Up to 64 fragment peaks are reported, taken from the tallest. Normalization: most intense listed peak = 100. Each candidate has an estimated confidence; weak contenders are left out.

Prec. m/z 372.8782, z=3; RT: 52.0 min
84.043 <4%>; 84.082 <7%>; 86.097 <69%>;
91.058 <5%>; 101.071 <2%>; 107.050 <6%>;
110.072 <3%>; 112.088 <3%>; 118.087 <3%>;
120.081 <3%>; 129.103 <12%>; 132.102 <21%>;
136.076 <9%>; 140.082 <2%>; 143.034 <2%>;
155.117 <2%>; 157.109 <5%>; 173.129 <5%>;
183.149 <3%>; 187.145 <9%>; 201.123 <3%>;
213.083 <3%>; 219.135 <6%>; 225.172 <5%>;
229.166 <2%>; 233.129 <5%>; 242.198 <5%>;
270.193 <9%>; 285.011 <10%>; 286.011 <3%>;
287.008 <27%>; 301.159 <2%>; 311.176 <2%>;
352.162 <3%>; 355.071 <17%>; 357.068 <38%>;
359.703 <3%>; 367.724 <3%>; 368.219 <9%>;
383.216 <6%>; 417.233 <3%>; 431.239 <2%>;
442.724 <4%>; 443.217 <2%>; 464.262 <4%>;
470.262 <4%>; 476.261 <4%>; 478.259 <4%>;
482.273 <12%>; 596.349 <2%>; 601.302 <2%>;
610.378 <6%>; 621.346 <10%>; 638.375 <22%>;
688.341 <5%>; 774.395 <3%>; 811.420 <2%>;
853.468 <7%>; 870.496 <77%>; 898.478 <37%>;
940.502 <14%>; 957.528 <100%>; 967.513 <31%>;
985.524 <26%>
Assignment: RIPDRPYSL (prob. 99%)
Modified residues: none; Calculated monoisotopic mass: 1115.6087 Da; Error: +3.6 ppm; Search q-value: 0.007; Source protein: LanC-like protein 2 (LANCL2, Q9NS86); Order not fixed by the main ion series: R1-I2, P3-D4
Ions assigned: a8+ = 957.528; immonium L/I = 86.097; b8-H2O+ = 967.513; b8+ = 985.524; b5+ = 638.375; y1+ = 132.102; b4+ = 482.273; b5-NH3+ = 621.346; b2+ = 270.193; immonium Y = 136.076; b6++ = 368.219; a5+ = 610.378; y2+ = 219.135; b4-NH3++ = 233.129; a2+ = 242.198; b4-H2O+ = 464.262; b6-NH3++ = 359.703; immonium R-NH3 = 112.088; y2-H2O+ = 201.123; b5-NH3++ = 311.176

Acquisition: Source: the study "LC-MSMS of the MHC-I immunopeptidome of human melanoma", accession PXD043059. Species sampled: Homo sapiens. Conditions of this sample: extract: MHC class I immunoprecipitated peptides. No protease was added before measurement. The data come from orbitrap.